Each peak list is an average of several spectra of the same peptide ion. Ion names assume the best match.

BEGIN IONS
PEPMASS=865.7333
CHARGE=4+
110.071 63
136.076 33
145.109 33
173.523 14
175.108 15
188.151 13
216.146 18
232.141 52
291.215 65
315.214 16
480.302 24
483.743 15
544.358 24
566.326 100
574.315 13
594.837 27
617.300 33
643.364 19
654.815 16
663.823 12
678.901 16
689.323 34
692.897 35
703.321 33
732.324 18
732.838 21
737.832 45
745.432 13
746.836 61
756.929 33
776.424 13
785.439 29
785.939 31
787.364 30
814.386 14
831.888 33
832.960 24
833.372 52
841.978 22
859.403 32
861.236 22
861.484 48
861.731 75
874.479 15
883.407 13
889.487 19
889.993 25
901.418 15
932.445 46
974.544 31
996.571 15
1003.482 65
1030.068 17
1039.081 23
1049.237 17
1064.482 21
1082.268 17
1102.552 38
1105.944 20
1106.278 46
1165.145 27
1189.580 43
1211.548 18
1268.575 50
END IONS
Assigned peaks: 145.11: cleaved tag; 188.15: a1+; 216.15: b1+; 291.22: y1+; 315.21: b2+; 480.30: b6++; 544.36: y4+; 566.33: b8++; 574.32: b4+; 594.84: b9++; 643.36: b10++; 692.90: b11++; 745.43: y6+; 756.93: b12++; 776.42: b13-H2O++; 785.44: b13++; 785.94: b13++ isotope; 841.98: b14++; 861.24: precursor-H2O++++; 861.48: precursor-NH3++++; 861.73: precursor-NH3++++ isotope; 874.48: y7+; 889.49: y13++; 889.99: y13++ isotope; 974.54: y15++; 1030.07: y16-NH3++; 1049.24: y25+++; 1082.27: y26+++; 1165.15: y19++
Putative peptide: [+144.1021]-AVC[+57.0215]VLK[+144.1021]GDGPVQGIINFEQK[+144.1021]ESNGPVK[+144.1021] (confidence 99%)
Molecular formula: C142[13C]12H255N39[15N]4O44S
Share of listed intensity explained: 44%
Backbone bonds with an ion: 15 of 26
Order taken from the database: C3-V4, L5-K6, G7-D8, I15-K20, S22-N23, G24-V26

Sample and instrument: organism=Plasmodium falciparum. Fragmentation by HCD.